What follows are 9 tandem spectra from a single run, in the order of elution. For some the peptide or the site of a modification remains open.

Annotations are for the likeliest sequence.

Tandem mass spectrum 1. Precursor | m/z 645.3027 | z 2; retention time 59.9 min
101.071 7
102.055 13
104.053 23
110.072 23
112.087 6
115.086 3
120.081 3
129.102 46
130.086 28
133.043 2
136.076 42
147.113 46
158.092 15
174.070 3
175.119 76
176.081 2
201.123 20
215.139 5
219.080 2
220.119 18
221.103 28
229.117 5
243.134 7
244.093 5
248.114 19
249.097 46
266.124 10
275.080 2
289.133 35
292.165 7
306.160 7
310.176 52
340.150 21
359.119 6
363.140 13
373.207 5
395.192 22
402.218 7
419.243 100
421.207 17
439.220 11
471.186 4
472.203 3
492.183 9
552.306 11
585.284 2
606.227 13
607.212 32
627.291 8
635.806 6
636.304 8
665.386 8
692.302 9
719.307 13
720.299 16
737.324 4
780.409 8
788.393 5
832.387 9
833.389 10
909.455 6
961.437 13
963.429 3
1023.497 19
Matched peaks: 147.113: y1 +K; 310.176: y2 +Y; 439.220: y3 +E; 552.306: y4 +L; 665.386: y5 +I; 780.409: y6 +D; 909.455: y7 +E; 1023.497: y8 +N; 266.124: b2 +QH; 737.324: b6; 129.102: y1-H2O; 130.086: y1-NH3; 292.165: y2-H2O; 421.207: y3-H2O; 248.114: b2-H2O; 249.097: b2-NH3; 363.140: b3-NH3; 492.183: b4-NH3; 606.227: b5-H2O; 607.212: b5-NH3; 719.307: b6-H2O; 720.299: b6-NH3; 832.387: b7-H2O; 961.437: b8-H2O; 101.071: a1; 635.806: precursor-H2O++; 636.304: precursor-NH3++; 201.123: internal DI-CO; 215.139: internal LE-CO; 229.117: internal DI; 243.134: internal LE; 244.093: internal NE; 359.119: internal NED; 472.203: internal NEDI; 102.055: imm. E; 110.072: imm. H; 136.076: imm. Y; 833.389: b7-H2O 13C
Candidate: QHNEDILEYK as its M+1 isotope
Conf.: fairly high
Theoretical neutral mass: 1287.6095 Da
Bonds covered: 8 of 9
Organism: Homo sapiens

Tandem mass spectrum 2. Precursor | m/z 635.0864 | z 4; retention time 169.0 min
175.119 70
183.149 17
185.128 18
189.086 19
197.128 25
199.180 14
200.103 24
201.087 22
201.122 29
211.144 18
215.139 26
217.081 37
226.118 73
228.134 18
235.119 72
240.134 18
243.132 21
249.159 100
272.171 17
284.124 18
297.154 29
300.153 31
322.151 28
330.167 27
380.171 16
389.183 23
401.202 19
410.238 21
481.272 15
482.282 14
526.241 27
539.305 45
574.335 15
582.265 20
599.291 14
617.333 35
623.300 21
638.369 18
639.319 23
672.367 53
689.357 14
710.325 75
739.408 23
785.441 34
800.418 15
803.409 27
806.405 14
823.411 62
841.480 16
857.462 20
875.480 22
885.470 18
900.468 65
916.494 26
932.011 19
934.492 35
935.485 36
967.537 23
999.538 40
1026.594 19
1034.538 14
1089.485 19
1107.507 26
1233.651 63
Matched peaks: 175.119: y1 +R; 482.282: y4 +GLH; 539.305: y5 +G; 638.369: y6 +V; 785.441: y7 +F; 900.468: y8 +D; 999.538: y9 +V; 1233.651: y11 +PH; 617.333: y11++; 857.462: y16++; 322.151: b3 +SPH; 582.265: b5 +PY; 710.325: b6 +Q; 823.411: b7 +L; 800.418: y15-NH3++; 228.134: internal GGL; 297.154: internal PQA; 389.183: internal PYQ; 410.238: internal LPQA; 526.241: internal HPYQ
Candidate: SPHPYQLPQALAPHVDFVGGLHR as its M+1 isotope
Conf.: fairly high
Theoretical neutral mass: 2535.3135 Da
Bonds covered: 12 of 22
Organism: Homo sapiens

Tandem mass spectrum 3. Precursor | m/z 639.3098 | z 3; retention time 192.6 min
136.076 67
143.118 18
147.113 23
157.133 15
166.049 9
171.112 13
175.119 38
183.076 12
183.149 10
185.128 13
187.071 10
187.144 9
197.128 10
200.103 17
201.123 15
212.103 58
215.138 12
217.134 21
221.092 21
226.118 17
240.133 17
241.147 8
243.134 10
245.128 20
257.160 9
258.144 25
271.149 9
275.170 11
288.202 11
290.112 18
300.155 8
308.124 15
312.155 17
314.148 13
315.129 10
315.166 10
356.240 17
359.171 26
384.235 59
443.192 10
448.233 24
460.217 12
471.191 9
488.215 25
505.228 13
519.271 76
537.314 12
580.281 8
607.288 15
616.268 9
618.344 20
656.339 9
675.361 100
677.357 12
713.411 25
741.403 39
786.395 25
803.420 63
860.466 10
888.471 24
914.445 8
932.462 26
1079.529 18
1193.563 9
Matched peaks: 175.119: y1 +R; 288.202: y2 +L; 448.233: y3 +C(cam); 519.271: y4 +A; 618.344: y5 +V; 675.361: y6 +G; 803.420: y7 +Q; 932.462: y8 +E; 1079.529: y9 +F; 1193.563: y10 +N; 221.092: b2 +YG; 308.124: b3 +S; 786.395: y7-NH3; 914.445: y8-H2O; 290.112: b3-H2O; 460.217: b5-H2O; 607.288: b6-H2O; 143.118: internal VA-CO; 171.112: internal VA; 212.103: internal PN; 217.134: internal FP-CO; 240.133: internal SVA-H2O; 245.128: internal FP; 258.144: internal SVA; 315.129: internal EQG; 315.166: internal GSVA; 359.171: internal FPN; 488.215: internal PNFE; 616.268: internal PNFEQ; 136.076: imm. Y
Candidate: YGSVAFPNFEQGVAC(cam)LR as its M+1 isotope
Conf.: fairly high
Theoretical neutral mass: 1913.9094 Da
Bonds covered: 12 of 16
Organism: Homo sapiens

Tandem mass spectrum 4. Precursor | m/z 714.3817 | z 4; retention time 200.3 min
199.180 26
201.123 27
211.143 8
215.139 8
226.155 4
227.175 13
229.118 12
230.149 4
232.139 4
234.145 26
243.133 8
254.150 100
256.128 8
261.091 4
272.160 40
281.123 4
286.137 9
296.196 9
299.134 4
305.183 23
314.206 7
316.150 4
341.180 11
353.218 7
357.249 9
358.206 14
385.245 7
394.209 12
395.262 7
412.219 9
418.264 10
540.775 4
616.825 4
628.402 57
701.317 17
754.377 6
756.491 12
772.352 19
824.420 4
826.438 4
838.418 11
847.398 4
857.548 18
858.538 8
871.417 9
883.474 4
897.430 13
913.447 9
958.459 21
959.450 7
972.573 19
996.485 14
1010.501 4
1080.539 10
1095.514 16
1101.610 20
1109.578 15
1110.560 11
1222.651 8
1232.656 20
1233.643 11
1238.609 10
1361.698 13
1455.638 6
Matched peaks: 234.145: y2 +SK; 305.183: y3 +A; 418.264: y4 +L; 628.402: y6 +PL; 756.491: y7 +K; 857.548: y8 +T; 972.573: y9 +D; 1101.610: y10 +E; 1232.656: y11 +M; 616.825: y11++; 1361.698: y12 +E; 272.160: b3 +ASL; 385.245: b4 +L; 201.123: y4-NH3++; 254.150: b3-H2O; 357.249: a4; 199.180: internal LL-CO; 211.143: internal PL; 215.139: internal IE-CO; 226.155: internal KP; 227.175: internal LL; 229.118: internal DI; 230.149: internal TK; 243.133: internal IE; 256.128: internal SAP; 261.091: internal EM; 296.196: internal SLL-H2O; 314.206: internal SLL; 395.262: internal PLLA
Candidate: ASLLSAPPC(cam)RDIVIEMEDTKPLLASK
Conf.: fairly high
Theoretical neutral mass: 2853.4980 Da
Bonds covered: 12 of 25
Organism: Homo sapiens

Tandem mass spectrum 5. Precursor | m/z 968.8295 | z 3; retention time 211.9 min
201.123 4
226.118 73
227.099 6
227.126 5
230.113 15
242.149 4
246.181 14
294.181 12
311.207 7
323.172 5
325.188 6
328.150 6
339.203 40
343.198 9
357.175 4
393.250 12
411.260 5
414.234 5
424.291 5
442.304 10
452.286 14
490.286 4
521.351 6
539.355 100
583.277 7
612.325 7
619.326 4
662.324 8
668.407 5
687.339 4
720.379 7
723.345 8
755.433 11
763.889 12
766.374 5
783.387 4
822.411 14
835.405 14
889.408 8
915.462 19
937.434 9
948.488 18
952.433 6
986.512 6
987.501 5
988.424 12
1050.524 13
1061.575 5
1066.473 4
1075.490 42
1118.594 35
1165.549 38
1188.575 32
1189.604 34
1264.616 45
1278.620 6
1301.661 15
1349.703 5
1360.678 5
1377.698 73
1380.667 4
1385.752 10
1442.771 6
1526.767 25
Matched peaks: 246.181: y2 +VK; 442.304: y4 +PV; 539.355: y5 +P; 755.433: y7 +SE; 915.462: y8 +C(cam); 1075.490: y9 +C(cam); 1188.575: y10 +I; 1301.661: y11 +I; 1526.767: y13 +PQ; 763.889: y13++; 723.345: b7; 822.411: b8 +V; 937.434: b9 +D; 1050.524: b10 +I; 1165.549: b11 +D; 583.277: b11++; 1264.616: b12 +V; 1377.698: b13 +L; 424.291: y4-H2O; 1360.678: b13-NH3; 1349.703: a13; 226.118: internal PQ; 242.149: internal QI; 294.181: internal PPV; 339.203: internal LPQ; 393.250: internal PPVV; 452.286: internal LPQI
Candidate: VNGEVSHVDIDVLPQIIC(cam)C(cam)SEPPVVK as its M+1 isotope
Conf.: fairly high
Theoretical neutral mass: 2902.4569 Da
Bonds covered: 15 of 25
Organism: Homo sapiens

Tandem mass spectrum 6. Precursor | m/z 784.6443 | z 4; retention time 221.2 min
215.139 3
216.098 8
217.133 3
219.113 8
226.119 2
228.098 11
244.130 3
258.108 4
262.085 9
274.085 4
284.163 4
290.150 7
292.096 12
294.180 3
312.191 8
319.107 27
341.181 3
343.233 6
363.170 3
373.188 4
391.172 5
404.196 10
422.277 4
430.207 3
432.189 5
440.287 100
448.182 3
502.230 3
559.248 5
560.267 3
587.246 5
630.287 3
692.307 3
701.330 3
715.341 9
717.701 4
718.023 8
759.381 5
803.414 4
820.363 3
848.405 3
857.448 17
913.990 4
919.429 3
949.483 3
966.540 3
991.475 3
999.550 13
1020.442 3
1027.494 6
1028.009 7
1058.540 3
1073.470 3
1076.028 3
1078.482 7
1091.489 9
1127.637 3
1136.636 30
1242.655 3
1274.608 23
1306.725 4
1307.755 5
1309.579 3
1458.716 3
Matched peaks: 343.233: y3 +PVK; 440.287: y4 +P; 803.414: y7 +FTD; 999.550: y9 +PV; 1127.637: y10 +K; 1242.655: y11 +D; 759.381: y14++ +SGM; 857.448: y16++ +PV; 913.990: y17++ +L; 1058.540: y20++ +AFA; 292.096: b3 +GSM(ox); 391.172: b4 +V; 448.182: b5 +G; 692.307: b7 +PF; 820.363: b8 +Q; 1020.442: b10 +EA; 1091.489: b11 +A; 1309.579: b13 +FA; 422.277: y4-H2O; 228.098: b3-CH4SO; 274.085: b3-H2O; 1073.470: b11-H2O; 363.170: a4; 219.113: internal AF; 244.130: internal DK; 258.108: internal QE; 290.150: internal AAF; 294.180: internal PPV; 341.181: internal DKP; 373.188: internal PFQ; 430.207: internal GPFQ; 432.189: internal GMDK; 502.230: internal PFQE; 560.267: internal PVFTD; 587.246: internal PVSGMD
Candidate: GSM(ox)VGPFQEAAFALPVSGMDKPVFTDPPVK
Conf.: high
Theoretical neutral mass: 3134.5457 Da
Bonds covered: 16 of 29
Organism: Homo sapiens

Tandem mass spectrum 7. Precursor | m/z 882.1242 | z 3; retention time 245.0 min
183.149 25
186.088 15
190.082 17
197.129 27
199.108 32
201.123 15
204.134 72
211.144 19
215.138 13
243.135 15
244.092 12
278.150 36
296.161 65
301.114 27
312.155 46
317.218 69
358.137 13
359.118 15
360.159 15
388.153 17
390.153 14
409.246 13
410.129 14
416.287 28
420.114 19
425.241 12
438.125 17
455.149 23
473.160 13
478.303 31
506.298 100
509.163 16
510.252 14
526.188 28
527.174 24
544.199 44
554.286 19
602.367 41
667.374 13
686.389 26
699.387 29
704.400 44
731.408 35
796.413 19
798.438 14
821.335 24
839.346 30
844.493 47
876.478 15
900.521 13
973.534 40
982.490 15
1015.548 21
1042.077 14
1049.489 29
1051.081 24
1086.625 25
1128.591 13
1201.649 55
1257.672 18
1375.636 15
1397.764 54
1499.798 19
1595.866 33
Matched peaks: 204.134: y2 +GK; 317.218: y3 +L; 416.287: y4 +V; 602.367: y5 +W; 731.408: y6 +E; 844.493: y7 +L; 973.534: y8 +E; 1086.625: y9 +L; 1201.649: y10 +D; 1397.764: y12 +PV; 699.387: y12++; 1595.866: y14 +PT; 798.438: y14++; 1051.081: y19++; 301.114: b3 +N(deam)GQ; 358.137: b4 +G; 473.160: b5 +D; 544.199: b6 +A; 839.346: b9 +PPT; 1049.489: b11 +PL; 1042.077: y19-H2O++; 455.149: b5-H2O; 526.188: b6-H2O; 527.174: b6-NH3; 821.335: b9-H2O; 183.149: internal PL-CO; 186.088: internal GQ; 197.129: internal PV; 199.108: internal PT; 211.144: internal PL; 215.138: internal LE-CO; 243.135: internal LE; 244.092: internal GDA; 278.150: internal PPT-H2O; 296.161: internal PPT; 312.155: internal PVD; 409.246: internal PTPL; 425.241: internal PVDL; 506.298: internal PPTPL; 510.252: internal PTPVD; 554.286: internal PVDLE
Candidate: N(deam)GQGDAPPTPLPTPVDLELEWVLGK
Conf.: fairly high
Competing matches: NGQ(deam)GDAPPTPLPTPVDLELEWVLGK, very low
Positional isomers that this scan does not fully resolve.
Theoretical neutral mass: 2643.3432 Da
Bonds covered: 16 of 24
Organism: Homo sapiens

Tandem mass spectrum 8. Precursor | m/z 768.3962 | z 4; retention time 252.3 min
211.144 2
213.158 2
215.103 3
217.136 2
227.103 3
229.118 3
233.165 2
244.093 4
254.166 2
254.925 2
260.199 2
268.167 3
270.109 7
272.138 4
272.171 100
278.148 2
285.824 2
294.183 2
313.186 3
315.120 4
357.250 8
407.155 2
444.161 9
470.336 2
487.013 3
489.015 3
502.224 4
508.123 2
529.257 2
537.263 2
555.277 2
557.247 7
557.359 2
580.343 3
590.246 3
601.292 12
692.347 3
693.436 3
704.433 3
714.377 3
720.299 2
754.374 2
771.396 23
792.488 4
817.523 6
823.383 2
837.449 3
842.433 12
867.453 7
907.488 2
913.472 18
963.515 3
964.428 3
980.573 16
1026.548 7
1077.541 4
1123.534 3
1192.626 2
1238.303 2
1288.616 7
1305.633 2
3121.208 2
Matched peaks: 272.171: y2 +PR; 502.224: y4 +DD; 601.292: y5 +V; 714.377: y6 +L; 771.396: y7 +G; 842.433: y8 +A; 913.472: y9 +A; 1026.548: y10 +I; 555.277: b6; 754.374: b8 +AQ; 867.453: b9 +L; 270.109: b3-H2O; 537.263: b6-H2O; 963.515: b10-NH3; 213.158: internal LV; 215.103: internal VD; 227.103: internal EP; 244.093: internal DQ; 268.167: internal PGL; 313.186: internal LAQ; 407.155: internal YEN; 580.343: internal PGLAQL
Candidate: ASEPGLAQLLVDQIYENAMIAAGLVDDPR as its M+1 isotope
Conf.: fairly high
Theoretical neutral mass: 3068.5489 Da
Bonds covered: 11 of 28
Organism: Homo sapiens

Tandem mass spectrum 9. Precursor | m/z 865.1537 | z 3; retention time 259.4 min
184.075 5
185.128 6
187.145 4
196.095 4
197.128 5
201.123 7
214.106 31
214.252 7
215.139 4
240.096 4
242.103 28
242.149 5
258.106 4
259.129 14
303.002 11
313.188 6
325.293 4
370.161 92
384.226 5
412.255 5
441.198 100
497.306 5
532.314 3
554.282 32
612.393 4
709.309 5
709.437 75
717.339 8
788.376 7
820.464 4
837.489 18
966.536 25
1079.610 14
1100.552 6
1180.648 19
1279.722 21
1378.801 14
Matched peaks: 612.393: y5; 709.437: y6 +P; 837.489: y7 +Q; 966.536: y8 +E; 1079.610: y9 +L; 1180.648: y10 +T; 1279.722: y11 +V; 1378.801: y12 +V; 820.464: y7-NH3; 215.139: a2; 313.188: internal LQA
Candidate: ELQALYALQ(deam)ALVVTLEQPPNLLR
Conf.: low
Competing matches: ELQ(deam)ALYALQALVVTLEQPPNLLR, very low; ELQALYALQALVVTLEQPPNLLR as its M+1 isotope, very low
Organism: Homo sapiens

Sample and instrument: The sample was sourced from Homo sapiens. Recorded for this sample: material: cell line; strain: JHOS2. Protein digestion was performed with trypsin. The fragments were produced by HCD.